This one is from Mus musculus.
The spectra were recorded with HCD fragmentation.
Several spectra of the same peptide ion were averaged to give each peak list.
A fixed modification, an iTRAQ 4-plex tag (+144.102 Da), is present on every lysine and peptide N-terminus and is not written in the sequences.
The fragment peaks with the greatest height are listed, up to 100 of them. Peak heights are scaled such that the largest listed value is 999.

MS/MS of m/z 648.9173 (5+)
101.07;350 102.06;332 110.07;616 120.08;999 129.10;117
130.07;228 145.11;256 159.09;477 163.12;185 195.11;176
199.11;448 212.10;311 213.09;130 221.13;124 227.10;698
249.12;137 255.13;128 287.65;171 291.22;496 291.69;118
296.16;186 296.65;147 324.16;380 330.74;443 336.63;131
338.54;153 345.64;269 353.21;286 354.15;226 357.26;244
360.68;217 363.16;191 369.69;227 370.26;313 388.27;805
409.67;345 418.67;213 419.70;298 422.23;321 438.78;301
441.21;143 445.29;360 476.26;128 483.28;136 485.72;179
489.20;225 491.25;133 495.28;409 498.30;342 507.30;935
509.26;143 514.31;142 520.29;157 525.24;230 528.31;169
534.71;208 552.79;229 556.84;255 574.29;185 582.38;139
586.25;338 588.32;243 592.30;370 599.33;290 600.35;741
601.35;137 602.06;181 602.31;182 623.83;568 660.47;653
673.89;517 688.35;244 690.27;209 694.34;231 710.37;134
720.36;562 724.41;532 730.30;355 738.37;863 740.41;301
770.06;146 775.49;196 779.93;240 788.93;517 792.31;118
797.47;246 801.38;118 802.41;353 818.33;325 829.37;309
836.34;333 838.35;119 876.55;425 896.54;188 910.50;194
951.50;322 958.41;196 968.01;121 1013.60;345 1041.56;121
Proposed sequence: AHS[Phospho]STQPPEFDSGVETFSVHTDKPK, 0.80; AHSS[Phospho]TQPPEFDSGVETFSVHTDKPK, 0.15
Same sequence; the site is what is uncertain.
Fragment matches for the first candidate: 101.07 is immonium Q, 102.06 is immonium E, 110.07 is immonium H, 120.08 is immonium F, 145.11 is intact tag, 195.11 is internal-PP, 199.11 is internal-PE-CO, 221.13 is internal-TF-CO, 227.10 is internal-PE, 249.12 is internal-TF, 255.13 is b4-H3PO4++, 291.22 is y1+, 324.16 is internal-PPE, 330.74 is y3++, 338.54 is y6+++, 345.64 is b5-H2O++, 353.21 is b2+, 369.69 is b6-H3PO4++, 370.26 is y2-H2O+, 388.27 is y2+, 409.67 is b6-H2O++, 418.67 is b6++, 422.23 is b3-H3PO4+, 483.28 is y10+++, 489.20 is internal-PEFD, 498.30 is y6-H2O++, 507.30 is y6++, 509.26 is b4-H3PO4+, 556.84 is y7++, 586.25 is internal-PPEFD, 600.35 is y8++, 660.47 is y3+, 673.89 is y9++, 690.27 is b5-H2O+, 724.41 is y10++, 738.37 is b6-H3PO4+, 770.06 is y18+++, 775.49 is y4+, 779.93 is y11-H2O++, 788.93 is y11++, 802.41 is y19+++, 818.33 is b6-H2O+, 836.34 is b6+, 910.50 is y14++, 968.01 is y15++, 1013.60 is y6+